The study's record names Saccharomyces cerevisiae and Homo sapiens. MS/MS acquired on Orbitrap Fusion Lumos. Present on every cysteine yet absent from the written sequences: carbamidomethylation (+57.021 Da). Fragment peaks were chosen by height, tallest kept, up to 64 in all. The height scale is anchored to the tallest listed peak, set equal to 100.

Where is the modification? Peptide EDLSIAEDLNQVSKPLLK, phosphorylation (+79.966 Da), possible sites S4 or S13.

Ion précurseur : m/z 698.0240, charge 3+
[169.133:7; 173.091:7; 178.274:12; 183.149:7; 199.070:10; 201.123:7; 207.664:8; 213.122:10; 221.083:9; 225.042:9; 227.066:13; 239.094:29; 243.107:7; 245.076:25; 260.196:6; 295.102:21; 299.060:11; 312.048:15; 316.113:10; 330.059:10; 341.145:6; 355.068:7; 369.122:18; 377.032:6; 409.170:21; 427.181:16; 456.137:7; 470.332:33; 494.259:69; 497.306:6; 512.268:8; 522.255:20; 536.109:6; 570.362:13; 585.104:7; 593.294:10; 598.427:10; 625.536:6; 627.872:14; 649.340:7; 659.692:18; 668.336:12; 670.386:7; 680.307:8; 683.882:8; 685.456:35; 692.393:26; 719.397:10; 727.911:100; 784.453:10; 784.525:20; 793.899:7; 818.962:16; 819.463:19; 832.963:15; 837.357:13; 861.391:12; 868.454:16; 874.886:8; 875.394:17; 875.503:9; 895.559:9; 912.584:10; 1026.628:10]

Fits S4, not S13: y6 at 685.456, y12^2 at 692.393 and y13^2 at 727.911. Answer: S4 (EDLS(+79.97)IAEDLNQVSKPLLK).

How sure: confident, 99%
Ion assignments: y13^2 at 727.911 | y6 at 685.456 | y4 at 470.332 | y12^2 at 692.393 | b2 at 245.076 | y7 at 784.525 | y15-H3PO4^2 isotope at 819.463 | y15-H3PO4^2 at 818.962 | b4-H3PO4 at 427.181 | y11^2 at 627.872 | y10^2 at 570.362 | b2-H2O at 227.066 | y14^2 at 784.453 | y9 at 1026.628 | y8 at 912.584 | internal-AED at 316.113 | y13-NH3^2 at 719.397 | y5 at 598.427 | y16-H3PO4^2 at 875.503 | y8-NH3 at 895.559 | y12-NH3^2 at 683.882 | internal-NQ at 243.107 | y2 at 260.196